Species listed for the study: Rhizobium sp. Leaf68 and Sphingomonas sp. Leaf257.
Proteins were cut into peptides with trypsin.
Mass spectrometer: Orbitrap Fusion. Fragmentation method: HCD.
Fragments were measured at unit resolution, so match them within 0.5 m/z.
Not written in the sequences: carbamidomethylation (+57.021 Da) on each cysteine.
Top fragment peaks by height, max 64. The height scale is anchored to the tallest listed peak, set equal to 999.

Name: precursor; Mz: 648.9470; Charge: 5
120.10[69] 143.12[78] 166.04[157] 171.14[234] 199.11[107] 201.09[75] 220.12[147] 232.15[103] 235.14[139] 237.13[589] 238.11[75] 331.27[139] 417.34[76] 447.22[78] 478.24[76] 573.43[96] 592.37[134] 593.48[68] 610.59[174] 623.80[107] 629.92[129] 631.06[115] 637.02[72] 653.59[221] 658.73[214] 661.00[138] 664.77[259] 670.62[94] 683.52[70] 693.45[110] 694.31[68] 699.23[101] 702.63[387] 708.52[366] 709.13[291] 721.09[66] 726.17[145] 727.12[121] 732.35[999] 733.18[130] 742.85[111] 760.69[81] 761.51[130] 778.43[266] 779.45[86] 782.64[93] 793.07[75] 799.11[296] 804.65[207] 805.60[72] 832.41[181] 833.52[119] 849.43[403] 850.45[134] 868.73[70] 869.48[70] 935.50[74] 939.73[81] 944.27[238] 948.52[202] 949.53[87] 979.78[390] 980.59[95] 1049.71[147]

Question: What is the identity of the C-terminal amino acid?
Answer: R, arginine.

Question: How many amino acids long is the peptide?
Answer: It contains 31 residues.

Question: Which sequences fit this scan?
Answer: VHPHLVPLDHPLAHVTGSTNAVVAEGNFVGR
P(correct): 0.98

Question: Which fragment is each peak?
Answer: 232.15: y2 +GR, 331.27: y3 +V, 478.24: y4 +F, 592.37: y5 +N, 778.43: y7 +EG, 849.43: y8 +A, 948.52: y9 +V, 237.13: b2 +VH, 683.52: b6, 447.22: b8(2+) +PL, 573.43: b10(2+) +DH, 782.64: b14(2+), 708.52: b20(3+), 732.35: b21(3+) +A, 832.41: y8-17 or b15(2+), 120.10: F immonium, 593.48: y5 M+1, 779.45: y7 M+1, 850.45: y8 M+1, 949.53: y9 M+1